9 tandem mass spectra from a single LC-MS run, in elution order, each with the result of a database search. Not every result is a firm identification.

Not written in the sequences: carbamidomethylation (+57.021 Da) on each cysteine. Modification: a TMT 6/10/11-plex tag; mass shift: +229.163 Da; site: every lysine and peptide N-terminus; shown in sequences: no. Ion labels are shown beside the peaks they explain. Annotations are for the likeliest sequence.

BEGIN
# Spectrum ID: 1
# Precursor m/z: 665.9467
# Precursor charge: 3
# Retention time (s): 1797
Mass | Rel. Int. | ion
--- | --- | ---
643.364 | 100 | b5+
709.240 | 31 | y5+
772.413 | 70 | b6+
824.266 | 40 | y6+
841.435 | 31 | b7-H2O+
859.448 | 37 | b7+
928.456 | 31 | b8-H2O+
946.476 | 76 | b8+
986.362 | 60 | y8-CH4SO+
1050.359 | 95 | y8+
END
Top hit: ASSPAESSPEDSGY(+79.97)M(+15.99)R
Estimated confidence: fairly confident
Mods: phosphorylation on Y14 and oxidation on M15; Formula: C75[13C]4H124N20[15N]O35PS; Source protein: Insulin receptor substrate 2 (IRS2, Q9Y4H2); Residues: 729-744; Measured neutral mass: 1994.818 Da; Stretches of unproven order: A1-A5, P9-E10, S12-R16

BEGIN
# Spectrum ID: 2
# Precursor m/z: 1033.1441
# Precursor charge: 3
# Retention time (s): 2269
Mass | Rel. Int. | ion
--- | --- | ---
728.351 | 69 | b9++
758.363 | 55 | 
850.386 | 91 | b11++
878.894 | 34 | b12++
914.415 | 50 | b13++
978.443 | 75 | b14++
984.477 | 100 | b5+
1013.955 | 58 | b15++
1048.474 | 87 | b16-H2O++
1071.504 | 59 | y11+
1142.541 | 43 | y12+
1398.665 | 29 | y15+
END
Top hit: LRY(+79.97)QNLENDEDGAQASPEPDGGVGTR
Estimated confidence: fairly confident
Mods: phosphorylation on Y3; Formula: C122[13C]4H199N37[15N]O51P; Source protein: Transmembrane protein 134 (TMEM134, Q9H6X4); Residues: 55-80; Measured neutral mass: 3096.410 Da; Stretches of unproven order: L1-N5, L6-D9, E10-D11, S16-R26

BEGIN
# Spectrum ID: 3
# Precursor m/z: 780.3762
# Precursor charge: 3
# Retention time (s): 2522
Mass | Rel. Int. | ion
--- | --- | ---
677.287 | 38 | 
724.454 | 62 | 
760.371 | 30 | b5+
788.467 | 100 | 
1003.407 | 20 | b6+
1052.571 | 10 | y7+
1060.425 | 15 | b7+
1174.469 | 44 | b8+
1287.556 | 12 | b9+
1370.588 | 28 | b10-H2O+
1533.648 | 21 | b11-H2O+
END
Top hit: GQESEY(+79.97)GNITYPPAM(+15.99)K
Estimated confidence: fairly confident
Mods: phosphorylation on Y6 and oxidation on M15; Formula: C94[13C]8H158N21[15N]2O35PS; Source protein: Tyrosine-protein phosphatase non-receptor type 6 (PTPN6, P29350); Residues: 531-546; Measured neutral mass: 2338.107 Da; Stretches of unproven order: G1-E5, T10-K16

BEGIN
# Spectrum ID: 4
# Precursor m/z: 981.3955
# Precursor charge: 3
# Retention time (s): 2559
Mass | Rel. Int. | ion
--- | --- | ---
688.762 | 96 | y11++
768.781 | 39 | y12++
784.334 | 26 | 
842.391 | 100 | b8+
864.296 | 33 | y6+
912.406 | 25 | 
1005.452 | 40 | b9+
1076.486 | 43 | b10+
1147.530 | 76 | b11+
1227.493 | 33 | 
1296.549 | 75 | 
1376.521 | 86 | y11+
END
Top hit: DGGGPGGDYAAMGACPASEQGY(+79.97)EEMR
Estimated confidence: leaning
Alternative assignments: DGGGPGGDYAAMGACPAS(+79.97)EQGYEEMR (doubtful)
The doubt is over which residue is modified.
Source protein: Receptor tyrosine-protein kinase erbB-3 (ERBB3, P21860); Residues: 1268-1293; Measured neutral mass: 2941.165 Da

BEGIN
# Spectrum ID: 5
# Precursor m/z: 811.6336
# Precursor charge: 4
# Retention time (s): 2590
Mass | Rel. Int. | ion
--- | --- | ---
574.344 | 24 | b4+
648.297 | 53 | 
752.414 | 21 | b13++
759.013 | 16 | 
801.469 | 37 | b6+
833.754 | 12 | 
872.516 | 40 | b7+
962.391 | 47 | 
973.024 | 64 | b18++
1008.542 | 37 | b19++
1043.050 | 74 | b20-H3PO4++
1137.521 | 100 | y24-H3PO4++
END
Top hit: SLGSVQAPSYGARPVSSAAS(+79.97)VY(+79.97)AGAGGSGSR
Estimated confidence: tentative
Alternative assignments: SLGSVQAPSYGARPVS(+79.97)SAASVY(+79.97)AGAGGSGSR (doubtful); SLGSVQAPSYGARPVSS(+79.97)AASVY(+79.97)AGAGGSGSR (doubtful)
The doubt is over which residue is modified.
Measured neutral mass: 3242.505 Da

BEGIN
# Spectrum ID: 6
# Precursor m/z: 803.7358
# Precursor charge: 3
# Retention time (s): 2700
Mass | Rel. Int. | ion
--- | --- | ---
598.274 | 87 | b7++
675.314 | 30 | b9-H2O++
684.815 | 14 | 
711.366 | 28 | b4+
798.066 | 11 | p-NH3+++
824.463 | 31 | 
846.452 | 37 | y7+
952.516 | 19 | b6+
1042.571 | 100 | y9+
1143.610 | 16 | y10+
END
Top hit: HSQELQY(+79.97)ATPVFQEVAPR
Estimated confidence: leaning
Alternative assignments: HSQELQYAT(+79.97)PVFQEVAPR (doubtful)
The doubt is over which residue is modified.
Source protein: Allergin-1 (MILR1, Q7Z6M3); Residues: 307-324; Measured neutral mass: 2408.186 Da

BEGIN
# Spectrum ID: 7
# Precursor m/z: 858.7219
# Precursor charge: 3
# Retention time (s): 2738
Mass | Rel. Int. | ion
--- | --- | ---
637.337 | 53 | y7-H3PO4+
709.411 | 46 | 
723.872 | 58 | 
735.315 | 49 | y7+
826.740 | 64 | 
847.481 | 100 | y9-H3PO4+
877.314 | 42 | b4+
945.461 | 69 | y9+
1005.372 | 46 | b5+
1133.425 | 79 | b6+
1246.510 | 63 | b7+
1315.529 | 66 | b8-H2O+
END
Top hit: DCEY(+79.97)QQISPGAAPLPAS(+79.97)PGAR
Estimated confidence: fairly confident
Mods: phosphorylation on Y4 and phosphorylation on S17; Formula: C101[13C]4H167N28[15N]O40P2S; Source protein: Palmitoyltransferase ZDHHC18 (ZDHHC18, Q9NUE0); Residues: 3-23; Measured neutral mass: 2573.144 Da; Stretches of unproven order: D1-Y4, S8-A12, P13-L14, P15-R21

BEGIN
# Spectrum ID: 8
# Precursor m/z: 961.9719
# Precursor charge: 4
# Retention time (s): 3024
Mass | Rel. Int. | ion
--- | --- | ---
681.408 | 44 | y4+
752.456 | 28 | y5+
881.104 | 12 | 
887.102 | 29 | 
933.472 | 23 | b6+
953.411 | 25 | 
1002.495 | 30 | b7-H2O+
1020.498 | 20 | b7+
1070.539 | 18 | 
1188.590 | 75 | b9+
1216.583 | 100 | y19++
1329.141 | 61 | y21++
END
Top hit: TQT(+79.97)PPVSPAPQPTEERLPSSPVY(+79.97)EDAASFK
Estimated confidence: tentative
Alternative assignments: T(+79.97)QTPPVSPAPQPTEERLPSSPVY(+79.97)EDAASFK (doubtful)
The doubt is over which residue is modified.
Measured neutral mass: 3843.858 Da

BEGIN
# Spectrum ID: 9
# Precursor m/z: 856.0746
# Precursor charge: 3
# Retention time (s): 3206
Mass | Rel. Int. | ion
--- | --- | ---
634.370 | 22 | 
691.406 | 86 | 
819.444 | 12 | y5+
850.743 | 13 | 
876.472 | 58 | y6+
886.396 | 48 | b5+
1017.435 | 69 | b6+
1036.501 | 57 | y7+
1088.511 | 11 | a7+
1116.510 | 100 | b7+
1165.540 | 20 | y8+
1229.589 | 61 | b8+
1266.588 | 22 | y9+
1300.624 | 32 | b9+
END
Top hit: EGLNY(+79.97)MVLATECGQGEEK
Estimated confidence: confident
Mods: phosphorylation on Y5; Formula: C100[13C]8H175N24[15N]2O39PS2; Source protein: Proto-oncogene tyrosine-protein kinase ROS (ROS1, P08922); Residues: 2270-2287; Measured neutral mass: 2565.202 Da; Stretches of unproven order: E1-Y5, Q14-K18

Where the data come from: The sample was taken from Homo sapiens. Sample conditions: strain: CUTO28; material: cells; health: ROS1-fusion-positive lung cancer; extract: phosphotyrosine peptides (immunoaffinity and IMAC enrichment); multiplexed conditions: four ROS1 inhibitors (including lorlatinib) and vehicle (DMSO), plus DMSO calibrator channel. Protease: trypsin. Instrument | Q Exactive.